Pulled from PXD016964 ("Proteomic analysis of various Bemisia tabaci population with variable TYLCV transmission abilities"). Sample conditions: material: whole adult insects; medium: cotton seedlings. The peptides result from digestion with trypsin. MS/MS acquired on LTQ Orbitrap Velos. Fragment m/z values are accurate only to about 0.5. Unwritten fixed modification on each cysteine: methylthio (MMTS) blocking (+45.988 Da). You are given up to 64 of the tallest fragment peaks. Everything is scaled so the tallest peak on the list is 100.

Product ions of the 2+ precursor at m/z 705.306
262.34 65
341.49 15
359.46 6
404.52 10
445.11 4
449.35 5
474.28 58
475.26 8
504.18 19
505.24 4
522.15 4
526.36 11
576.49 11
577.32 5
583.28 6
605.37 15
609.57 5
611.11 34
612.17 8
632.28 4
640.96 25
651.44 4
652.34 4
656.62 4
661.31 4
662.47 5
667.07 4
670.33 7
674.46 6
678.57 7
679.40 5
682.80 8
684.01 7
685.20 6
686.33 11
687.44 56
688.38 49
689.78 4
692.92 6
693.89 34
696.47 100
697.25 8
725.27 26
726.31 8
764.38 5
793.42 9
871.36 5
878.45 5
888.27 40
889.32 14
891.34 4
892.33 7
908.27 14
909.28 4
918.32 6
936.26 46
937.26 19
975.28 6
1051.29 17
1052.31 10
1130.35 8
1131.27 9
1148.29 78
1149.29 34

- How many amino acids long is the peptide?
  Residue count: 12.

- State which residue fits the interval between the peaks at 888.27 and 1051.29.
  Gap: 163.02 | Match: tyrosine (Y) | Residue mass: 163.06

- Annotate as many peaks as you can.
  {"262.34": "y2 +SR", "474.28": "y4 +PD", "611.11": "y5 +H", "725.27": "y6 +N", "888.27": "y7 +Y", "1051.29": "y8 +Y", "526.36": "y8++", "605.37": "y10++ +GT", "640.96": "y11++ +A", "522.15": "b5", "936.26": "b8 +YNH", "1148.29": "b10 +PD", "871.36": "y7-NH3", "504.18": "b5-H2O", "667.07": "b6-H2O", "918.32": "b8-H2O", "1130.35": "b10-H2O", "1131.27": "b10-NH3", "908.27": "a8", "696.47": "precursor-H2O++", "475.26": "y4 M+1", "505.24": "b5-H2O M+1", "612.17": "y5 M+1", "726.31": "y6 M+1", "889.32": "y7 M+1", "937.26": "b8 M+1", "1052.31": "y8 M+1", "1149.29": "b10 M+1"}

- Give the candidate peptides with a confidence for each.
  (ac)-SAGTYYNHPDSR (prob. 99%)